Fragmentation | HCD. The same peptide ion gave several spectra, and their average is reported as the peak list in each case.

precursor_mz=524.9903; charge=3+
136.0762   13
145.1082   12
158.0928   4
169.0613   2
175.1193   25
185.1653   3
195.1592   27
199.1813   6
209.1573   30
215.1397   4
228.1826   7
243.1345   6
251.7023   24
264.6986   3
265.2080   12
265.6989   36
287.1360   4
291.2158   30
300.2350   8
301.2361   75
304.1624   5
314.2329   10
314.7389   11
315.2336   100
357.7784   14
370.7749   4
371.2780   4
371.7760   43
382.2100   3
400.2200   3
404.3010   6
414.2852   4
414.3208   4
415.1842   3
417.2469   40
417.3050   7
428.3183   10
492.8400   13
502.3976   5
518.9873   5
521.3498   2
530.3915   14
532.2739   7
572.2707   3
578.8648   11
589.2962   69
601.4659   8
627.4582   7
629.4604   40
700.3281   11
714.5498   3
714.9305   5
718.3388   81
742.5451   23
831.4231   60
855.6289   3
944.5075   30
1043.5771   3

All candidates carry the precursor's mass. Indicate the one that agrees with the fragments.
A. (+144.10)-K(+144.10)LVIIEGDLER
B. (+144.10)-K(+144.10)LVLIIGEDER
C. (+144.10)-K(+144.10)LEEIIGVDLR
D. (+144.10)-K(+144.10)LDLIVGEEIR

Answer: A
The counts of b and y ions that match are 22 for A, 16 for B, 6 for C and 8 for D.

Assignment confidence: 0.99
Fragment assignments:
  175.12 y1
  304.16 y2
  417.25 y3
  532.27 y4
  589.30 y5
  718.34 y6
  831.42 y7
  944.51 y8
  1043.58 y9
  417.31 b1
  209.16 b1++
  530.39 b2
  265.70 b2++
  629.46 b3
  315.23 b3++
  742.55 b4
  371.78 b4++
  855.63 b5
  428.32 b5++
  492.84 b6++
  521.35 b7++
  578.86 b8++
  158.09 y1-NH3
  287.14 y2-NH3
  400.22 y3-NH3
  572.27 y5-NH3
  700.33 y6-H2O
  502.40 a2
  601.47 a3
  714.55 a4
  518.99 p-H2O+++
  215.14 internal-IE-CO
  243.13 internal-IE
  415.18 internal-IEGD
  145.11 tag ion